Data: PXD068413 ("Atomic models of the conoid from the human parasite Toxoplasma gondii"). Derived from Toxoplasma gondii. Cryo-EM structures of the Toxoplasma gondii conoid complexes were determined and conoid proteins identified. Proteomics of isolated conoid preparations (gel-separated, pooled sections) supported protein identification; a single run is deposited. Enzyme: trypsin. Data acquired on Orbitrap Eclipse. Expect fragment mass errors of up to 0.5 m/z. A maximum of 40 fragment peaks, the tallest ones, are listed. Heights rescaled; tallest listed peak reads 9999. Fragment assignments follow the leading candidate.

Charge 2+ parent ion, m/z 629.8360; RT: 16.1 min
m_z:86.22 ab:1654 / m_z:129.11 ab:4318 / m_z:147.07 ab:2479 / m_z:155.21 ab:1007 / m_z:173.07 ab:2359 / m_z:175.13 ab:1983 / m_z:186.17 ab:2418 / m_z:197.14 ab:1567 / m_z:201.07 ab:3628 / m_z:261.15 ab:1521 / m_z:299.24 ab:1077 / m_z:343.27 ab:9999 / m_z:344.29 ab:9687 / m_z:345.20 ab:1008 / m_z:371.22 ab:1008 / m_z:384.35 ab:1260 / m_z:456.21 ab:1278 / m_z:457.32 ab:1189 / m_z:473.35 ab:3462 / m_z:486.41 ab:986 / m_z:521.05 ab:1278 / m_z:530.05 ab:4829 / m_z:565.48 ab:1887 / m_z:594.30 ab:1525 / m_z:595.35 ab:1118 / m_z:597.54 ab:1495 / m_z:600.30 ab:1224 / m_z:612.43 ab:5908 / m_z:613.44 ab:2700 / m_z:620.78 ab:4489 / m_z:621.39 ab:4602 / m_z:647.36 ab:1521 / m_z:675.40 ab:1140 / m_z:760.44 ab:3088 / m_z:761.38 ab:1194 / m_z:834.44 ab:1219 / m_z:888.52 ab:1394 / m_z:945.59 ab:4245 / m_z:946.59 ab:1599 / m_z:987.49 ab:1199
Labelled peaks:
- imm. L/I, 86.22
- y1-H2O, 129.11
- y1, 147.07
- a2, 173.07
- b2, 201.07
- y2, 261.15
- a4, 343.27
- b4, 371.22
- y8 2+, 473.35
- y9 2+, 530.05
- y10 2+, 565.48
- b6, 612.43
- b6 M+1, 613.44
- parent-H2O 2+, 620.78
- y5, 647.36
- y6, 760.44
- y6 M+1, 761.38
- y7, 888.52
- y8, 945.59
- y8 M+1, 946.59
Possible identities:
1. EAIGKLEQENK 99%
Modified residues: none | Elemental formula: C53H91N15O20 | Error: +0.8 ppm | Organism: Toxoplasma gondii | Measured neutral mass: 1257.657 Da | Order not shown by the fragments: E7-E9